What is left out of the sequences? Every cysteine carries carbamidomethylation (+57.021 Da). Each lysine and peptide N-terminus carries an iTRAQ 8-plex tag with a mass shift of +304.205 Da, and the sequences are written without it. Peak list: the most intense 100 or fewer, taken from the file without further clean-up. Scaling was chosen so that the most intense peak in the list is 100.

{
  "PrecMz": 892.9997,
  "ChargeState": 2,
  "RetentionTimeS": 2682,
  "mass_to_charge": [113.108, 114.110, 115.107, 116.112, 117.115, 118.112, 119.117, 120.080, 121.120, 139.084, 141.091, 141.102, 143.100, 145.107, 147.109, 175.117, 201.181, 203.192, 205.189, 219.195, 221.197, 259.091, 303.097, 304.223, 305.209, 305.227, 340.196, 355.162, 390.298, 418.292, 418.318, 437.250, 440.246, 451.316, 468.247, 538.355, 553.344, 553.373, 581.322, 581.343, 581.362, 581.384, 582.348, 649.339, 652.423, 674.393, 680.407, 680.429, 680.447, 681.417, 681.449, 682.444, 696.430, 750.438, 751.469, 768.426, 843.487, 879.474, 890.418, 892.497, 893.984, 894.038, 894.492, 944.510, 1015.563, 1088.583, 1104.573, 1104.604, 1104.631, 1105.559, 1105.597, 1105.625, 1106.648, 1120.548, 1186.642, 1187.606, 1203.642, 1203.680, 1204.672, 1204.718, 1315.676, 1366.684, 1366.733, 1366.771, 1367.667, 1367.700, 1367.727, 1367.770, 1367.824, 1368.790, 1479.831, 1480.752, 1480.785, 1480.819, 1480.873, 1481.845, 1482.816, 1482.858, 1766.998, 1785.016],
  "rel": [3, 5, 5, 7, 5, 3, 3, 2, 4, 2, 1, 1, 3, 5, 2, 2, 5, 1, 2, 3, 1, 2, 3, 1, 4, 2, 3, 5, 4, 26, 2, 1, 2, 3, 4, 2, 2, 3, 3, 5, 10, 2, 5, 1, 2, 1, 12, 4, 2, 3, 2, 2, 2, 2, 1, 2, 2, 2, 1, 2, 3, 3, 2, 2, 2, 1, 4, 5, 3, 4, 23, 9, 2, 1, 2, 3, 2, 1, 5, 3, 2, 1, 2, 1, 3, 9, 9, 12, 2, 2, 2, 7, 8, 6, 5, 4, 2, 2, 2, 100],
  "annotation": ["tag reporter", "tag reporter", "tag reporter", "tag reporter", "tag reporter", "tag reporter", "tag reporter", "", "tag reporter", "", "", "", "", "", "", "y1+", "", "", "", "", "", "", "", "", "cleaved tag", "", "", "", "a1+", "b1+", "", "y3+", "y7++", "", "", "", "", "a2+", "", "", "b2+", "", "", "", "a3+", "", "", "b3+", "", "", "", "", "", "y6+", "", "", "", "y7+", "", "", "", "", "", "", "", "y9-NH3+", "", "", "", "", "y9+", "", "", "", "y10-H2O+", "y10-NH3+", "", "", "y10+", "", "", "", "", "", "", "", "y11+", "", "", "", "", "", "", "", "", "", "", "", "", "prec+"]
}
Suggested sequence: LYVPQ(+0.98)ELISVYR, probability 0.55; else LYVPQELISVYR at M+1, probability 0.40
A deamidated peptide is hard to tell from a heavier isotope of the unmodified one.

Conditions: The origin of the sample is Arachis hypogaea. Experimental condition: run type: fraction series; material: shell; extract: high-pH reversed-phase peptide fraction; itraq channels: mixed treatment conditions. Digestion: trypsin. The measurements were made on TripleTOF 5600.